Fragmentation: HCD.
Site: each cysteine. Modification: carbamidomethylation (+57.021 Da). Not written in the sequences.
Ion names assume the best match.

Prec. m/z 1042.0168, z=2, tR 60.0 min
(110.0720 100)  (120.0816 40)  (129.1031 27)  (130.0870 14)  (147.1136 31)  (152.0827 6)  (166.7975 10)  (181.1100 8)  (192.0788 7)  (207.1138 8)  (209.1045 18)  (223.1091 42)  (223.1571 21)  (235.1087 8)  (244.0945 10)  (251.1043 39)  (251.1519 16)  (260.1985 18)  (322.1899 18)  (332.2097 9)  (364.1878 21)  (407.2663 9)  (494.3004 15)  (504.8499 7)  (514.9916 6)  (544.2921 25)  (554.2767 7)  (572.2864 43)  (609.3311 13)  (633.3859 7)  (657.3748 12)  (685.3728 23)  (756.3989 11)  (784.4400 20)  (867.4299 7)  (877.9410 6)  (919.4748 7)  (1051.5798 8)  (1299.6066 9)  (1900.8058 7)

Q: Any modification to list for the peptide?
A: No, nothing to report.

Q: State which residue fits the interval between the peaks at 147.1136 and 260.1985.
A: The difference is 113.0849, which corresponds to leucine or isoleucine (L/I), residue mass 113.0841.

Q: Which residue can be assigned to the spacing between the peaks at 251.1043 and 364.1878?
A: The two peaks differ by 113.0835; this matches leucine or isoleucine (L/I), residue mass 113.0841.

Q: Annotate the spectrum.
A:
y1 +K 147.1136
y2 +L 260.1985
y3 +F 407.2663
y4 +S 494.3004
y5 +D 609.3311
y6 +F 756.3989
b2 +SY 251.1043
b3 +L 364.1878
b5 +AH 572.2864
b6 +L 685.3728
b7 +V 784.4400
y1-H2O 129.1031
y1-NH3 130.0870
y7-NH3 867.4299
b5-H2O 554.2767
a2 223.1091
a5 544.2921
a6 657.3748
internal AH-CO 181.1100
internal SF-CO 207.1138
internal AH 209.1045
internal HL-CO 223.1571
internal SF 235.1087
internal DQ 244.0945
internal HL 251.1519
internal LAH 322.1899
imm. H 110.0720
imm. F 120.0816

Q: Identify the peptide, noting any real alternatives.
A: SYLAHLVGDQDQFDSFLK (99%)

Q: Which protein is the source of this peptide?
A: Aminopeptidase B (RNPEP, Q9H4A4), residues 422 to 439.

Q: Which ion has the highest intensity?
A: What appears at m/z 110.0720 is imm. H, namely the immonium ion of histidine.

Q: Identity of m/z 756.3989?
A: That peak, m/z 756.3989, is y6: the last 6 residues (FDSFLK), charge 1+.